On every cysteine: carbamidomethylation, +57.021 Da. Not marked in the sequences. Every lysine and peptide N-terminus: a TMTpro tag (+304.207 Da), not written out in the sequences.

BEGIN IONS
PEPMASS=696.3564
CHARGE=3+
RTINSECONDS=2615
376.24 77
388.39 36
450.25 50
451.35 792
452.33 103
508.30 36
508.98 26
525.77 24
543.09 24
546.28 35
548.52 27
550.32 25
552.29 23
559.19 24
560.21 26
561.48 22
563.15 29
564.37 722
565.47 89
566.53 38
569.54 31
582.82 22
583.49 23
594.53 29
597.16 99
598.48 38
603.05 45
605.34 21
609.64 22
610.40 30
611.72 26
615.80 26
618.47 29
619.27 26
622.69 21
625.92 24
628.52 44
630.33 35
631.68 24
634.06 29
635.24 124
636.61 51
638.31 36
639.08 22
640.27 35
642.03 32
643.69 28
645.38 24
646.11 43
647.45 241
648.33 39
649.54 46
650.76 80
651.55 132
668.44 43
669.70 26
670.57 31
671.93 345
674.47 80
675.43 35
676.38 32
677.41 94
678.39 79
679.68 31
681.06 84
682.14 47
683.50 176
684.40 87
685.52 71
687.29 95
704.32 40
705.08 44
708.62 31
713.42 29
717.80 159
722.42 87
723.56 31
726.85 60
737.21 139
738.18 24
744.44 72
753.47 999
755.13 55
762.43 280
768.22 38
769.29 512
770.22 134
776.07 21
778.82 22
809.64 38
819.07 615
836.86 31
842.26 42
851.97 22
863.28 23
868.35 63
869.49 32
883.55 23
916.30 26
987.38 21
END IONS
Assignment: AS[Phospho]PEPPDSAESALK (0.65); or ASPEPPDS[Phospho]AESALK (0.35)
From protein: Probable E3 ubiquitin-protein ligase IRF2BPL (Irf2bpl, Q8K3X4); Measured neutral mass: 2086.047 Da
Identified fragments for the leading candidate: 451.35 -> y1 | 564.37 -> y2 | 722.42 -> y4 | 376.24 -> b1 | 640.27 -> b3 | 769.29 -> b4 | 683.50 -> b10(2+) | 762.43 -> b12(2+) | 819.07 -> b13(2+) | 674.47 -> b10-H2O(2+) | 717.80 -> b11-H2O(2+) | 753.47 -> b12-H2O(2+) | 452.33 -> y1 isotope | 565.47 -> y2 isotope | 723.56 -> y4 isotope | 770.22 -> b4 isotope

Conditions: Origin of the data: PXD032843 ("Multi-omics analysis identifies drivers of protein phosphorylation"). The sample material stems from Mus musculus. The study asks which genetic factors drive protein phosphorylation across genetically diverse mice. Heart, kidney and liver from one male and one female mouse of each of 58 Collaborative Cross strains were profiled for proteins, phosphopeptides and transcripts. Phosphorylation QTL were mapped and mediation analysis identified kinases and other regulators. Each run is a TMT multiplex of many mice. The sample: strain: Collaborative Cross strains (mixed in multiplex); material: kidney; treatment: fasted 6 hours; extract: Fe-NTA phosphopeptide enrichment; multiplexed samples: male and female mice of 58 Collaborative Cross strains plus pooled reference. Digestion protease: trypsin. For these spectra the fragmentation method was CID. Fragments were measured at unit resolution, so match them within 0.5 m/z.